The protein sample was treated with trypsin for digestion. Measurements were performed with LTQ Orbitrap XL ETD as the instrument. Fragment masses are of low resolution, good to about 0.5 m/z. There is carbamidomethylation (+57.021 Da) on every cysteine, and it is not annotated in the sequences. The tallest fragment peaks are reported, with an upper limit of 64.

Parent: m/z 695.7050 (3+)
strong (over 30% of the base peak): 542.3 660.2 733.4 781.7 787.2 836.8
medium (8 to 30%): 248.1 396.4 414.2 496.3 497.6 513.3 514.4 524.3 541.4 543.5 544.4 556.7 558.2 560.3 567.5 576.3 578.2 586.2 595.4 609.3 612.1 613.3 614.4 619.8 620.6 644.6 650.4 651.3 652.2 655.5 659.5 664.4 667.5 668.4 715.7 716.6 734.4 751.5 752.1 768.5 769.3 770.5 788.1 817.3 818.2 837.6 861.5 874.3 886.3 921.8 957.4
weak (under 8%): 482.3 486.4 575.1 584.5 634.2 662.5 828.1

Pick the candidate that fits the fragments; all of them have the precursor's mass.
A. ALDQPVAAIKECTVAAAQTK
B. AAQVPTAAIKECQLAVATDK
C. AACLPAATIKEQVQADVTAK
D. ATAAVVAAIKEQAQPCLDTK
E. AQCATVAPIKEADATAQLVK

D, sequence ATAAVVAAIKEQAQPCLDTK. b and y ions that find a matching peak: 2 for A, 3 for B, 8 for C, 18 for D and 4 for E.

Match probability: 0.99
Interpreted peaks: 248.1 y2+, 733.4 y6+, 861.5 y7+, 595.4 y10++, 659.5 y11++, 751.5 y13++, 787.2 y14++, 836.8 y15++, 886.3 y16++, 921.8 y17++, 414.2 b5+, 584.5 b7+, 655.5 b8+, 768.5 b9+, 513.3 b6+ or b11++, 734.4 y6+ M+1